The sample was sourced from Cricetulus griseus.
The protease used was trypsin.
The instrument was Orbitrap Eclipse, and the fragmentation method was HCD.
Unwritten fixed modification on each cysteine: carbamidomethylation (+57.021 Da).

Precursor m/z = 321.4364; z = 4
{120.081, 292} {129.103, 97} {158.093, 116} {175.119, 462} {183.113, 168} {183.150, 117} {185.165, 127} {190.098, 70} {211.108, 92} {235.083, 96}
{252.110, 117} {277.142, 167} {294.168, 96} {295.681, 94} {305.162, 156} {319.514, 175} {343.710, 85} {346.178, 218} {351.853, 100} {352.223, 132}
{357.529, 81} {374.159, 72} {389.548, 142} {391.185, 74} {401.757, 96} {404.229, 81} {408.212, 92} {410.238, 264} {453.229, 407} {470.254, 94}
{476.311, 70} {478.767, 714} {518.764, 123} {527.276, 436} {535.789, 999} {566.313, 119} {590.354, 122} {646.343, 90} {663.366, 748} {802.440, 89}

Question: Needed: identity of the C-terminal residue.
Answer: The residue is arginine (R).

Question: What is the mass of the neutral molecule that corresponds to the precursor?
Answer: 1281.716 Da; that is (m/z − 1.00728) times 4.

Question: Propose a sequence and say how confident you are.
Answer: VLNHRPIMFR
ID confidence: 99%

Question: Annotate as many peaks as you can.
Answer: 120.081 [imm(F)]; 158.093 [y1-NH3]; 175.119 [y1]; 185.165 [a2]; 252.110 [NH internal]; 294.168 [HR internal]; 305.162 [y2-NH3]; 319.514 [y7+++]; 357.529 [y8+++]; 408.212 [NHR internal]; 410.238 [y6++]; 453.229 [y3]; 470.254 [y7-NH3++]; 478.767 [y7++]; 527.276 [y8-NH3++]; 535.789 [y8++]; 566.313 [y4]; 646.343 [y5-NH3]; 663.366 [y5]; 802.440 [y6-NH3]

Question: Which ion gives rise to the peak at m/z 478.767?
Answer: The peak at m/z 478.767 is assigned to y7++, which represents the last 7 residues (HRPIMFR), charge 2+.

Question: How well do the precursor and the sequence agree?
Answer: The expected m/z is 321.4355, making the error +2.8 ppm.

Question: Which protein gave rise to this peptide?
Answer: Ras GTPase-activating protein-binding protein 1 (G3bp1, A0A9J7JVX0), residues 392 to 401; it is shared, with other genes numbering 3.

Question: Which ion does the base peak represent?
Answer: The peak at m/z 535.789 is assigned to y8++, which represents the last 8 residues (NHRPIMFR), charge 2+.